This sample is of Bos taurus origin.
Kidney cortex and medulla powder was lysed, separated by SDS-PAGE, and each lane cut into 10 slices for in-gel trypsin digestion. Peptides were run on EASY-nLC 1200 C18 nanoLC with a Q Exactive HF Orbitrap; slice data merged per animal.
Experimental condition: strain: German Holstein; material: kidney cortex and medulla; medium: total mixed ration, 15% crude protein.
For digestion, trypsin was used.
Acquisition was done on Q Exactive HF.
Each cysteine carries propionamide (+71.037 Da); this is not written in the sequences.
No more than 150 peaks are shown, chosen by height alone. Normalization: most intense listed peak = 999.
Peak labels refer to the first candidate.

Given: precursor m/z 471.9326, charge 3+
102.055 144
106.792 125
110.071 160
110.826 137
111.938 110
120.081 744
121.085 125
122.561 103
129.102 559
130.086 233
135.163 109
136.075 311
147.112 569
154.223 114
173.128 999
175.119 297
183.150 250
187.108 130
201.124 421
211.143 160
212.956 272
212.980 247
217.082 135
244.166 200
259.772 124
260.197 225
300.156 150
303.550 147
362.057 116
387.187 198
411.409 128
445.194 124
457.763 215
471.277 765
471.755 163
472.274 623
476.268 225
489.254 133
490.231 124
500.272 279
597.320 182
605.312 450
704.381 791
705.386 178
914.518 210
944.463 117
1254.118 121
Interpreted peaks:
- y1 +K, 147.112
- y2 +I, 260.197
- y4 +SE, 476.268
- y5 +E, 605.312
- y6 +V, 704.381
- y8 +PI, 914.518
- y8++, 457.763
- b2 +SL, 201.124
- b4 +GE, 387.187
- b5 +I, 500.272
- b6 +P, 597.320
- y1-H2O, 129.102
- y1-NH3, 130.086
- a2, 173.128
- a5, 472.274
- int(IP-CO), 183.150
- int(IP), 211.143
- int(ES), 217.082
- int(LGE), 300.156
- int(VESE), 445.194
- Imm-E, 102.055
- y6 isotope, 705.386
Candidates:
  SLGEIPIVESEIK, 99%
Formula: C63H108N14O22; Intensity explained: 59%; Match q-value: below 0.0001; Protein match: Coatomer subunit beta (COPB1, A0JN39); Observed mass: 1412.776 Da; Residues whose order the peaks leave open: S1-L2, G3-E4, S10-E11